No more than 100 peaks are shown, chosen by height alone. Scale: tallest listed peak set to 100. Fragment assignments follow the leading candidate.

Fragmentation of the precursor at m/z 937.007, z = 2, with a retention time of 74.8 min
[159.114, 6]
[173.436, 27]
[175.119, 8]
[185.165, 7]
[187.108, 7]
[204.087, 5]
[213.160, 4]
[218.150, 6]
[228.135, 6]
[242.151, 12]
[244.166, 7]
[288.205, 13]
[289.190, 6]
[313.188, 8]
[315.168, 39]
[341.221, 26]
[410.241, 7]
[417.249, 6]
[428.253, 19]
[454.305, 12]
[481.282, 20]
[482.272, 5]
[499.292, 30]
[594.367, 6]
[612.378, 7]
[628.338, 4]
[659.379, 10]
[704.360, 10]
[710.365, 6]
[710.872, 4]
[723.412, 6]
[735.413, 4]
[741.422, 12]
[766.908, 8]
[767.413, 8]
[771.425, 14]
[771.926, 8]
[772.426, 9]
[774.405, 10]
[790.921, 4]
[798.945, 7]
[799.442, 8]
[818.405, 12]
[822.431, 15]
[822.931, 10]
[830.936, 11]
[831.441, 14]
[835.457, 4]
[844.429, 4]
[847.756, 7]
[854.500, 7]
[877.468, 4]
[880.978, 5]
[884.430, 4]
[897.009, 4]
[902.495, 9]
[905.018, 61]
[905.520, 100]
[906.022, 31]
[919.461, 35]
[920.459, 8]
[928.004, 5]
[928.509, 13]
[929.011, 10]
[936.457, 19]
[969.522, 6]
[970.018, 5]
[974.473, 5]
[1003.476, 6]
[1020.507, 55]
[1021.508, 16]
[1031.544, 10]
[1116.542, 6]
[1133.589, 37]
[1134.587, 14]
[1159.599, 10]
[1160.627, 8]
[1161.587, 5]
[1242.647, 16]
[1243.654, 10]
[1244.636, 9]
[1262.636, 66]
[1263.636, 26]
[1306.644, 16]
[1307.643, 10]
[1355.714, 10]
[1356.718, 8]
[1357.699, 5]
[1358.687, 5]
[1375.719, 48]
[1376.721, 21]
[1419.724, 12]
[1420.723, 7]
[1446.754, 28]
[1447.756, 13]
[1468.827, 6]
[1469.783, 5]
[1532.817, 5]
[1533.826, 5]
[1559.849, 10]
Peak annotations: parent-64(2+) iso1 905.520 | parent-64(2+) 905.018 | parent-64(2+) iso2 906.022 | b3 341.221 | y10-64 1242.647 | y10 1306.644 | y13-17(2+) 822.431 | y13(2+) iso1 831.441 | y2 288.205 | parent-17(2+) 928.509 | b4 454.305 | y11 1419.724 | y13(2+) 830.936 | y5 659.379 | y9 1159.599 | parent-17(2+) iso1 929.011 | y10-64 iso1 1243.654 | y10 iso1 1307.643 | y8 1031.544 | y6 774.405 | y13-17(2+) iso1 822.931 | y11-64 1355.714 | y7 902.495 | y1 175.119 | y12(2+) 766.908 | y13-64(2+) iso1 799.442 | y11-64 iso1 1356.718 | y12(2+) iso1 767.413 | y13-64(2+) 798.945 | a2 185.165 | y11 iso1 1420.723 | y12-64 1468.827 | y11(2+) 710.365 | y3 417.249 | y12 1532.817 | y12 iso1 1533.826 | parent-18(2+) 928.004 | b2 213.160 | y11(2+) iso1 710.872
Peptide: IVQLLM[Oxidation]QEKDLEEIR [firm]
Modifications: oxidation on M6
Chemical formula: C81H141N21O27S
Calculated mass: 1872.0026 Da
Source protein: 3 beta-hydroxysteroid dehydrogenase/Delta 5-->4-isomerase type 6 (Hsd3b6, O35469)
Position in protein: 19-33
Organism: Mus musculus
Order taken from the database: I1-V2, L11-E12
Probable second peptide in the scan: SVQLAIEITTNSQEAAAK, 2+, precursor 937.50. Ions: b2 187.108 | y2 218.150 | y3 289.190 | b3 315.168 | b4 428.253 | b5 499.292 | b6 612.378 | y7 704.360 | b7 741.422 | y8 818.405 | b8 854.500 | y9 919.461 | y10 1020.507 | y11 1133.589 | y12 1262.636 | y13 1375.719 | y14 1446.754 | y15 1559.849

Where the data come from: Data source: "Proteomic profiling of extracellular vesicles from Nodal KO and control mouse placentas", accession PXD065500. This one is from Mus musculus. Conditions of this sample: material: placental extracellular vesicles; time: embryonic day 10.5; extract: size exclusion chromatography EVs, gel band. The digesting enzyme was trypsin. Acquisition instrument: Orbitrap Fusion.